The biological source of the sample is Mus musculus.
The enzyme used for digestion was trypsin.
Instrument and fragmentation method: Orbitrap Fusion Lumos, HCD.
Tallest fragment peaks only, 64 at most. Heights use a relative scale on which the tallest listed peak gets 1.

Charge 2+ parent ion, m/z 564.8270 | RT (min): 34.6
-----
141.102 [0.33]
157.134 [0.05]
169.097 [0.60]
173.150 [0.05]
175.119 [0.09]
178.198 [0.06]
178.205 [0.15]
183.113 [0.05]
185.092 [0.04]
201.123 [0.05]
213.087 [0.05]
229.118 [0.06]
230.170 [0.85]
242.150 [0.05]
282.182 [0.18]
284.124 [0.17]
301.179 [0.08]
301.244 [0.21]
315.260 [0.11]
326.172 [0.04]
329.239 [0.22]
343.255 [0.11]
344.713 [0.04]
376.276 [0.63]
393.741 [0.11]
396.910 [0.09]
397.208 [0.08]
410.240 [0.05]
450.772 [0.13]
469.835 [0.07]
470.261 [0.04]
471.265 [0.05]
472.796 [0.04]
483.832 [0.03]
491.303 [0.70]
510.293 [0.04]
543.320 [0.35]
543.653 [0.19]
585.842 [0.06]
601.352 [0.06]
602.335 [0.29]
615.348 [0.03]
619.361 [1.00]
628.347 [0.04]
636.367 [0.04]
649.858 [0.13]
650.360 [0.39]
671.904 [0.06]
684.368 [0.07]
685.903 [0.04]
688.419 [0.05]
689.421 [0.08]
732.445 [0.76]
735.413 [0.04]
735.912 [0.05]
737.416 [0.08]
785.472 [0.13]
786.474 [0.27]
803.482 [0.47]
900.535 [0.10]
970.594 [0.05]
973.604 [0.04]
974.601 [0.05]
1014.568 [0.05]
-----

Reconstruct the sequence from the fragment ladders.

With a charge of 2+, the precursor at m/z 564.8270 amounts to 1127.639 Da as a neutral molecule.

y ions in order from the C-terminus, measured from water plus a proton (19.018):
y1 376.276: +357.258 = K(+229.16)
y2 491.303: +115.027 = D
y3 619.361: +128.058 = Q
y4 732.445: +113.084 = L/I
y5 803.482: +71.037 = A
y6 900.535: +97.053 = P
How far from the last y ion to MH+? 228.11 = a gap that fits D + L/I, or E + V, or M + P (order open)

In the b series, reading runs from the N-terminus and begins at a proton (1.007):
b2 229.118: +228.111 = a gap that fits D + L/I, or E + V, or M + P (order open)
b3 326.172: +97.054 = P
b4 397.208: +71.036 = A
b5 510.293: +113.085 = L/I
From the last b ion to the whole peptide (MH+ - H2O): 600.34 = an unread stretch

That gives <gap 228.111>PALQDK(tmt); these steps do not settle the rest. Mass does not tell L from I, so L stands for either.

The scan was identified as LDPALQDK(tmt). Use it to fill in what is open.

- LD: calculated 228.111, observed 228.111
Total: 1127.639 Da calculated, 1127.639 Da from the precursor.

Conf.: very strong, 99%
Assignments: 619.361 y3, 230.170 tag ion, 732.445 y4, 491.303 y2, 376.276 y1, 169.097 internal PA, 803.482 y5, 141.102 internal PA-CO, 602.335 y3-NH3, 282.182 internal PAL, 284.124 internal DPA, 450.772 y6++, 785.472 y5-H2O, 900.535 y6, 397.208 b4, 601.352 y3-H2O, 229.118 b2, 410.240 internal PALQ, 201.123 a2, 213.087 internal DP, 242.150 internal LQ, 326.172 b3, 510.293 b5, 185.092 internal DP-CO